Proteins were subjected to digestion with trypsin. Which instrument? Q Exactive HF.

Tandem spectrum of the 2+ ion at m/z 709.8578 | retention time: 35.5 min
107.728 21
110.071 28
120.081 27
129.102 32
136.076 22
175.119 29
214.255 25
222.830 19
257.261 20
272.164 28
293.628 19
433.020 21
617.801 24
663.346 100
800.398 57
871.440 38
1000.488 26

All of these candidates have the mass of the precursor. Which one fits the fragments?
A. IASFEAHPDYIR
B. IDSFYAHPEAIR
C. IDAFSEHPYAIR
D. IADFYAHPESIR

Answer A: IASFEAHPDYIR. Counting the matched b and y ions gives 7 for A, 1 for B, 1 for C and 2 for D.

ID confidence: 0.99
Ion assignments:
| m/z | ion |
|---|---|
| 110.071 | immonium H |
| 120.081 | immonium F |
| 136.076 | immonium Y |
| 175.119 | y(1) |
| 272.164 | b(3) |
| 617.801 | y(10)++ |
| 663.346 | y(5) |
| 800.398 | y(6) |
| 871.440 | y(7) |
| 1000.488 | y(8) |